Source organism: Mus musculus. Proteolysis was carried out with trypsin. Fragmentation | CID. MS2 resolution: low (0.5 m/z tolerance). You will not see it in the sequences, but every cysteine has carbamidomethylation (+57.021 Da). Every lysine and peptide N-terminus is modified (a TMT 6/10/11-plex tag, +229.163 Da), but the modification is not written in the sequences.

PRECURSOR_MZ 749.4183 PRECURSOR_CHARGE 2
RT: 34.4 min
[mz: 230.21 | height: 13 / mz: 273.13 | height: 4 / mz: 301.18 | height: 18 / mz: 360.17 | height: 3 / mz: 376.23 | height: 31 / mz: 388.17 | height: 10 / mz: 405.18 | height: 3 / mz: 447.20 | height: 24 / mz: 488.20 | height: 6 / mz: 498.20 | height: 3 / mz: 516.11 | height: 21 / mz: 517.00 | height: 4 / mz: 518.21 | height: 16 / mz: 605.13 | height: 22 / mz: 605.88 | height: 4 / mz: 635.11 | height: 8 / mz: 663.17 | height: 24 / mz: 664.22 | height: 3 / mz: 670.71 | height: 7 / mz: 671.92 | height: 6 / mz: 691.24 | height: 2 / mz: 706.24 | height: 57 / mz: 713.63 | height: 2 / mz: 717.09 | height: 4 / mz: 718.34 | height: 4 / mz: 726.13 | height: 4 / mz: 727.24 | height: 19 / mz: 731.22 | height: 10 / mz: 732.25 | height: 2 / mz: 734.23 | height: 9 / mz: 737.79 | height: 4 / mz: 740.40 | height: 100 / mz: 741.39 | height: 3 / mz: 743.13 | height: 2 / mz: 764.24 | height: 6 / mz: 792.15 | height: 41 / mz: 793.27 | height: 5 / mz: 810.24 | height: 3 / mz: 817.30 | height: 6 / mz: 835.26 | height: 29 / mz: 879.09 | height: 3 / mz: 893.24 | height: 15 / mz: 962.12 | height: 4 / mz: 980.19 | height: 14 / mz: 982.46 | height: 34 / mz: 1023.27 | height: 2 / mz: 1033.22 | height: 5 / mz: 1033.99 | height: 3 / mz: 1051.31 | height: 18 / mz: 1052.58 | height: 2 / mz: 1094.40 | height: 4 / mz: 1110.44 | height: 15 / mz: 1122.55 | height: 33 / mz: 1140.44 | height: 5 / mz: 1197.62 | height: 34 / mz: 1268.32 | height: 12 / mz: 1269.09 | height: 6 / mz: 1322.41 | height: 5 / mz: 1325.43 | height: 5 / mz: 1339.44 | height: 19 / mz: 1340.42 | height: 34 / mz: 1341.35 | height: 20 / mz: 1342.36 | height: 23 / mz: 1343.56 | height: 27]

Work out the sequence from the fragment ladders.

With m/z 749.4183 and charge 2+, the precursor has a neutral mass of 1496.822 Da.

Beginning at water plus a proton (19.018), read the y ions from the C-terminus:
y1 376.23: +357.21 = K(+229.16)
y2 447.20: +70.97 = A
y3 518.21: +71.01 = A
y4 605.13: +86.92 = S
y5 706.24: +101.11 = T
y6 835.26: +129.02 = E
y7 982.46: +147.20 = F
y8 1110.44: +127.98 = Q
y9 1197.62: +87.18 = S
MH+ minus the last y ion: 300.21 = A with the terminal +229.16

b ladder (N-terminus first), start = proton (1.007):
b1 301.18: +300.17 = A with the terminal +229.16
b2 388.17: +86.99 = S
b3 516.11: +127.94 = Q
b4 663.17: +147.06 = F
b5 792.15: +128.98 = E
b6 893.24: +101.09 = T
b7 980.19: +86.95 = S
b8 1051.31: +71.12 = A
b9 1122.55: +71.24 = A
From the end of the b ladder to the whole peptide (MH+, less water): 357.27 = K(+229.16)

Peptide match ASQFETSAAK; calc. mass 1496.824 Da.

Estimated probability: 99%
Peak assignments:
376.23,y1
447.20,y2
518.21,y3
605.13,y4
706.24,y5
835.26,y6
982.46,y7
1110.44,y8
1197.62,y9
301.18,b1
388.17,b2
516.11,b3
663.17,b4
792.15,b5
893.24,b6
980.19,b7
1051.31,b8
1122.55,b9
817.30,y6-H2O
498.20,b3-H2O
1033.22,b8-H2O
273.13,a1
360.17,a2
488.20,a3
635.11,a4
764.24,a5
1023.27,a8
1094.40,a9
740.40,prec-H2O++
517.00,b3 isotope
664.22,b4 isotope
793.27,b5 isotope